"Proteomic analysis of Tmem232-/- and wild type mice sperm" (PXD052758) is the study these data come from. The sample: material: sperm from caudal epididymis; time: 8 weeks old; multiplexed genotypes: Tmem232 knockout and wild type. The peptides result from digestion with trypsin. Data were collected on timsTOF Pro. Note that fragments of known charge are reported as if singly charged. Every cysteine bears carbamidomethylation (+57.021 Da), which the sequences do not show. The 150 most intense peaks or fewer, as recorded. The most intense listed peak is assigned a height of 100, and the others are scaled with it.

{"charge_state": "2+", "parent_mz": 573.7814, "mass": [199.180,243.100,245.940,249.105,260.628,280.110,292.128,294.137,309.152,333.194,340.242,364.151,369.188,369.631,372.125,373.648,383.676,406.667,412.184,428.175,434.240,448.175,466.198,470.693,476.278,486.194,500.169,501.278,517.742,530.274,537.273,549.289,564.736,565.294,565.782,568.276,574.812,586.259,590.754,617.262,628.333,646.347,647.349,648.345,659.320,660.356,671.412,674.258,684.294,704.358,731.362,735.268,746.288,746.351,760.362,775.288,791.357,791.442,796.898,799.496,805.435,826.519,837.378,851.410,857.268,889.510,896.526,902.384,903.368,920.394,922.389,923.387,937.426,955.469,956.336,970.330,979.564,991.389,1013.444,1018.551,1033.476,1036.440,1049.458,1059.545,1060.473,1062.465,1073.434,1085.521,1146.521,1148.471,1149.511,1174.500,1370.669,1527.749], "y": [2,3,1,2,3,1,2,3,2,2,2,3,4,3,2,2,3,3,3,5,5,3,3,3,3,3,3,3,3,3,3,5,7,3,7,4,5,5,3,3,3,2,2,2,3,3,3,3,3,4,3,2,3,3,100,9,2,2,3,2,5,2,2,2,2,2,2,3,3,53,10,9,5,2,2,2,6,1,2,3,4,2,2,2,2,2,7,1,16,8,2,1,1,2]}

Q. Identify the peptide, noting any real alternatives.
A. LLCPDNTWK
Match confidence: firm, 99%

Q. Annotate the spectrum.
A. 199.18 (a2), 333.19 (y2), 428.18 (int(PDNT)), 434.24 (y3), 530.27 (y4-H2O), 760.36 (y6), 902.38 (y7-H2O), 903.37 (y7-NH3), 920.39 (y7), 1033.48 (y8)

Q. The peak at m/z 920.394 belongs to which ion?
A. The peak at m/z 920.394 comes from y7, that is, the last 7 residues (CPDNTWK), charge 1+.

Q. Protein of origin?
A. Lactotransferrin (Ltf, P08071), residues 247 to 255.